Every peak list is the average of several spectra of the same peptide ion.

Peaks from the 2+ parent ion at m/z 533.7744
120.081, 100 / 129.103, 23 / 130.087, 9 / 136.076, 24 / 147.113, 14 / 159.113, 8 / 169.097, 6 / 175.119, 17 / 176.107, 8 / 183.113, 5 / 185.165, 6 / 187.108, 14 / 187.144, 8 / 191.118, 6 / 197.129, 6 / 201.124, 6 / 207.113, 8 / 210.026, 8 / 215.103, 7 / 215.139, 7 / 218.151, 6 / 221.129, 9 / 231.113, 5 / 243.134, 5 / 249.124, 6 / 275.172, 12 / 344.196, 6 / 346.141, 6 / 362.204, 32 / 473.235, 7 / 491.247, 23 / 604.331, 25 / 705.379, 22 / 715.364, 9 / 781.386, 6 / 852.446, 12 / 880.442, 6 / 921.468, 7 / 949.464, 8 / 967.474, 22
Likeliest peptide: VS[Formyl]FTIESGAK
Est. probability: 80%
Next best: VSFT[Formyl]IESGAK 10%; [Formyl]-VSFTIESGAK 5%
Too few site-determining ions to place the modification firmly.
Source protein: Cold shock protein CspA (cspA, P0A9X9); Protein positions: 51-60; Species: Escherichia coli
Ions assigned for the leading candidate: 120.081 (imm(F)), 129.103 (y1-H2O), 130.087 (y1-NH3), 147.113 (y1), 187.108 (a2), 187.144 (internal-TI-CO), 197.129 (internal-TI-H2O), 201.124 (y2-NH3), 215.103 (b2), 215.139 (internal-TI), 218.151 (y2), 221.129 (internal-FT-CO), 231.113 (internal-FT-H2O), 243.134 (internal-IE), 249.124 (internal-FT), 275.172 (y3), 344.196 (y4-H2O), 362.204 (y4), 473.235 (y5-H2O), 491.247 (y5), 604.331 (y6), 705.379 (y7), 852.446 (y8), 949.464 (y9-H2O), 967.474 (y9)

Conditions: The sample material stems from Escherichia coli. Fragmentation method: HCD.